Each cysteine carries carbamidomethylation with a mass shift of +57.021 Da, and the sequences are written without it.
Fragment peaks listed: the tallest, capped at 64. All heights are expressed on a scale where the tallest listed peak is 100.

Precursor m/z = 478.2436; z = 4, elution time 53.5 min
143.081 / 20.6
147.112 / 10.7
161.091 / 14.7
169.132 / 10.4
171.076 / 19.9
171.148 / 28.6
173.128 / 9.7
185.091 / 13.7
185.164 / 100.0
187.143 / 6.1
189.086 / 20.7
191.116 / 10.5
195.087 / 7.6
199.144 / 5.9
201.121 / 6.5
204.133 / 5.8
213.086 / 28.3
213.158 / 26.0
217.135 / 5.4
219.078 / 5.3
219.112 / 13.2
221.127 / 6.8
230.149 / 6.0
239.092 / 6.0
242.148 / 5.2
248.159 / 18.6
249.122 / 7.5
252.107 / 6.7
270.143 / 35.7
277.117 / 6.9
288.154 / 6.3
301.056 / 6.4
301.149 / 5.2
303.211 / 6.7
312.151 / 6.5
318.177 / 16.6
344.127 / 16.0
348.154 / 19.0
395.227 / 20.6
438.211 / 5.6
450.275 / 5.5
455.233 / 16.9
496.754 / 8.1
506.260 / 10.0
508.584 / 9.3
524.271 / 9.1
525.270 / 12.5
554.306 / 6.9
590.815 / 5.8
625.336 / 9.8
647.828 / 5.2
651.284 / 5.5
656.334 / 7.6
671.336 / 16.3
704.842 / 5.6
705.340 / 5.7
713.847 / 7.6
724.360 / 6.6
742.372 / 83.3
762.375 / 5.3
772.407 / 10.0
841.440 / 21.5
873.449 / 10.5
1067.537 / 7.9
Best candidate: STVVPDMIGHTFAVHNGK
Estimated confidence: almost certain
Molecular formula: C84H132N24O25S | Calculated mass: 1908.9516 Da | Precursor error: -3.3 ppm | Matched intensity: 34% | Measured neutral mass: 1908.945 Da | Residues whose order the peaks leave open: S1-T2, G9-H10
Assignments: 270.143 -> b3-H2O | 189.086 -> b2 | 171.076 -> b2-H2O | 455.233 -> y4 | 318.177 -> y3 | 344.127 -> internal PDM | 161.091 -> a2 | 525.270 -> y10-H2O^2 | 147.112 -> y1 | 873.449 -> y8 | 772.407 -> y7 | 625.336 -> y6 | 508.584 -> y14^3 | 496.754 -> y9-H2O^2 | 1067.537 -> y10 | 713.847 -> y13^2 | 656.334 -> y12^2 | 554.306 -> y5 | 288.154 -> b3 | 204.133 -> y2 | 590.815 -> y11^2 | 705.340 -> y13-NH3^2 | 438.211 -> y4-NH3 | 704.842 -> y13-H2O^2 | 762.375 -> y14^2 | 647.828 -> y12-NH3^2 | 301.149 -> y3-NH3

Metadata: Species: Nitrospira moscoviensis. Recorded for this sample: run type: fraction series; strain: M-1; genome: NZ_CP011801.1; material: cells; medium: NOB mineral salts medium with nitrite; setting: membrane bioreactor, steady state; extract: soluble protein fraction, high pH reversed-phase fractionated; fraction: high pH fraction 6. Digestion protease: trypsin. Instrument of acquisition: Q Exactive.